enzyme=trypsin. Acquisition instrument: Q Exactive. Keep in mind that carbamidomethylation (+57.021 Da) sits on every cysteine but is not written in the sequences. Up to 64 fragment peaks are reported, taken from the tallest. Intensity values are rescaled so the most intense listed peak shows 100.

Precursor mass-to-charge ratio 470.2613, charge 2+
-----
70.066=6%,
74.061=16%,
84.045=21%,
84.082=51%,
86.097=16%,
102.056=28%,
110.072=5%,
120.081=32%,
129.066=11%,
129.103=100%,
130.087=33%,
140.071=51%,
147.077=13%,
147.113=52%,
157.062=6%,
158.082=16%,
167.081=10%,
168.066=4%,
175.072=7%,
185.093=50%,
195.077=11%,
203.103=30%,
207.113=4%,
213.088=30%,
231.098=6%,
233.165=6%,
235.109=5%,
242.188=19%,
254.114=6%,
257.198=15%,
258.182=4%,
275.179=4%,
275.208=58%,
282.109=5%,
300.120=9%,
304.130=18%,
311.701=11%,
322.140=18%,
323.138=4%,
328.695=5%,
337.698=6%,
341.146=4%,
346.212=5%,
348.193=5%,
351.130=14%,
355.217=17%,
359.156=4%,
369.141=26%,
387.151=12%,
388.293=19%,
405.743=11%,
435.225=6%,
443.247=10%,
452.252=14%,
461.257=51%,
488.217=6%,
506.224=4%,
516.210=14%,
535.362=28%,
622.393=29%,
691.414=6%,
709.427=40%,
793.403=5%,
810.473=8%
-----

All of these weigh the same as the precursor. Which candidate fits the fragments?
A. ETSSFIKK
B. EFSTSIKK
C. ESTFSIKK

Answer: A (ETSSFIKK). Matching b and y ions: 11 for A, 6 for B and 8 for C.

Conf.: confident, 99%
Interpreted peaks: 147.11 y1, 275.21 y2, 388.29 y3, 535.36 y4, 622.39 y5, 311.70 y5++, 709.43 y6, 355.22 y6++, 810.47 y7, 405.74 y7++, 231.10 b2, 129.10 y1-H2O, 130.09 y1-NH3, 257.20 y2-H2O, 258.18 y2-NH3, 691.41 y6-H2O, 346.21 y6-H2O++, 213.09 b2-H2O, 300.12 b3-H2O, 387.15 b4-H2O, 102.06 a1, 203.10 a2, 461.26 precursor-H2O++, 147.08 internal-SS-CO, 157.06 internal-SS-H2O, 175.07 internal-SS, 207.11 internal-SF-CO, 235.11 internal-SF, 242.19 internal-IK, 304.13 internal-SSF-H2O, 322.14 internal-SSF, 348.19 internal-SFI, 435.23 internal-SSFI, 74.06 imm(T), 84.05 imm(E-H2O), 84.08 imm(K-NH3), 86.10 imm(L/I), 120.08 imm(F)